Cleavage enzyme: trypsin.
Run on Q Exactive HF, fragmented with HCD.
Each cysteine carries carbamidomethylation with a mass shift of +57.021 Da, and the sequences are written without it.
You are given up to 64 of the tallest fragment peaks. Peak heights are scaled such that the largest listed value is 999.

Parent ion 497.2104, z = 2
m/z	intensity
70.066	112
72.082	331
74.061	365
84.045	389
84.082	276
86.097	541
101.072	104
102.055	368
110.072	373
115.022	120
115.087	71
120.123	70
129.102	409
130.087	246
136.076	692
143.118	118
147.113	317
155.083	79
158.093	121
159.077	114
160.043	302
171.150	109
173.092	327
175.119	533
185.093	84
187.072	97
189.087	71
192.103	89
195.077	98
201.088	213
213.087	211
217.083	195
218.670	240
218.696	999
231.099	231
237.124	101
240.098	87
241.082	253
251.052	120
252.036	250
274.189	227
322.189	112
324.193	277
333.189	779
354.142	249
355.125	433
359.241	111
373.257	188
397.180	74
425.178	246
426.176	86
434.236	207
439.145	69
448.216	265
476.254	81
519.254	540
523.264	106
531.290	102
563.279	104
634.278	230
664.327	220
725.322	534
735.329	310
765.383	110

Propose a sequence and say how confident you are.
EETDADGTR - 99%

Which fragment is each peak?
imm T at 74.06 | imm E-18 at 84.05 | a(1) at 102.06 | y(1)-17 at 158.09 | y(1) at 175.12 | a(2) at 231.10 | b(2)-18 at 241.08 | y(3) at 333.19 | y(4) at 448.22 | y(5) at 519.25 | y(6) at 634.28 | y(7) at 735.33

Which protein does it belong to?
Cuticular protein 100A (Cpr100A, Q9VA32), residues 55 to 63.

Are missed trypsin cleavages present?
No missed cleavages.

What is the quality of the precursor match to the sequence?
The computed m/z is 497.2096; the error is therefore +1.6 ppm.